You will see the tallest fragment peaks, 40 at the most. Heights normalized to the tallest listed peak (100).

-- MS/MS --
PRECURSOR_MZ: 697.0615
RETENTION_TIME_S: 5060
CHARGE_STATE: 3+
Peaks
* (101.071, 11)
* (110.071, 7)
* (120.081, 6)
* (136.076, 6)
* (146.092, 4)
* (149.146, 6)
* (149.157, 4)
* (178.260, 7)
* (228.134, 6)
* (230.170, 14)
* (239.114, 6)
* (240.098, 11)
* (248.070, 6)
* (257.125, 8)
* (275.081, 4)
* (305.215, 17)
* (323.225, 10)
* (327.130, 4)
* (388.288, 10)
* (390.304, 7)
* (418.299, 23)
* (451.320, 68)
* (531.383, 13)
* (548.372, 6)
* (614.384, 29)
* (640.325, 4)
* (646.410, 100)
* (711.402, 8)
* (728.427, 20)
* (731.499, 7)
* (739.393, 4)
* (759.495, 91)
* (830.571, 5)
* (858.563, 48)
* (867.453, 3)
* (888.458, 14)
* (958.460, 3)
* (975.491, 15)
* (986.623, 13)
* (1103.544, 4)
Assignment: (+304.21)-LLDLVQQSC(+57.02)NYK(+304.21), probability 0.99
Mods: a TMTpro tag on the N-terminus, carbamidomethylation on C9 and a TMTpro tag on K12
Elemental formula: C80[13C]14H155N19[15N]4O27S
Precursor mass error: +4.4 ppm
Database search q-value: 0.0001
Observed mass: 2088.163 Da
Identified fragments: Q immonium 101.071, Y immonium 136.076, int(VQ) 228.134, int(SC(+57.02)) 248.070, int(QQ) 257.125, int(C(+57.02)N) 275.081, cleaved tag 305.215, a1 390.304, b1 418.299, y1 451.320, b2 531.383, y2 614.384, b3 646.410, y3-NH3 711.402, y3 728.427, a4 731.499, b4 759.495, a5 830.571, b5 858.563, y4 888.458, y5-NH3 958.460, y5 975.491, b6 986.623, y6 1103.544

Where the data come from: Sample source (organism): Mus musculus. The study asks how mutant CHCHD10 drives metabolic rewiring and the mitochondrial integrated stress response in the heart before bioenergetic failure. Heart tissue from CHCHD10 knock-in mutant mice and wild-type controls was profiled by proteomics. Sample details: material: heart. Protein digestion was performed with trypsin. Mass spectrometer: Orbitrap Fusion Lumos. Fragmentation method: HCD.